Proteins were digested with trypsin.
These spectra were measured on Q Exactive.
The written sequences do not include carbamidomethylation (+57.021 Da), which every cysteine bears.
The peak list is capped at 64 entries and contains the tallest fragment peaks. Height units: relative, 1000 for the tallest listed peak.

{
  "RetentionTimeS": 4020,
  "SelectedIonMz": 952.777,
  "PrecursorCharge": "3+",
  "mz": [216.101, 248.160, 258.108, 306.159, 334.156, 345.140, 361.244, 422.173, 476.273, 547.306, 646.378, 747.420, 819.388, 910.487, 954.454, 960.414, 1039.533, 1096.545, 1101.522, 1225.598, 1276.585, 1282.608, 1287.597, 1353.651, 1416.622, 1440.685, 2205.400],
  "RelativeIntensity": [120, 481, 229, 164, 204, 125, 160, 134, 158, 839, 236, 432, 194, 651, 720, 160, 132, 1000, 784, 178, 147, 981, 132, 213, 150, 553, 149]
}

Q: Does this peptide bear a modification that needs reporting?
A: Yes, specifically deamidation on N8.

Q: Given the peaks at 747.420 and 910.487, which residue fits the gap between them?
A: A difference of 163.067 is observed; it matches tyrosine (Y), residue mass 163.063.

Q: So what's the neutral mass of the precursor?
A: It comes to 2855.309 Da, via (m/z − 1.00728) × 3.

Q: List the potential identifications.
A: AAGEKPEN[Deamidated]GVFWESAGEGEYTVADITK - highly likely, 85%

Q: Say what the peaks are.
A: 248.16 -> y(2) | 258.11 -> internal AGE | 306.16 -> internal FW-CO | 334.16 -> internal FW | 345.14 -> internal ESAG | 361.24 -> y(3) | 476.27 -> y(4) | 547.31 -> y(5) | 646.38 -> y(6) | 747.42 -> y(7) | 910.49 -> y(8) | 954.45 -> b(10) | 1039.53 -> y(9) | 1096.55 -> y(10) | 1101.52 -> b(11) | 1225.60 -> y(11) | 1282.61 -> y(12) | 1287.60 -> b(12) | 1353.65 -> y(13) | 1416.62 -> b(13) | 1440.69 -> y(14)

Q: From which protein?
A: Chaperone protein HtpG (htpG, P0A6Z5), residues 143 to 169.

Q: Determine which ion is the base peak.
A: mz=1096.545; ion=y(10); description=the last 10 residues (GEYTVADITK), charge 1+

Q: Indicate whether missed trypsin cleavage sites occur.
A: No missed cleavages.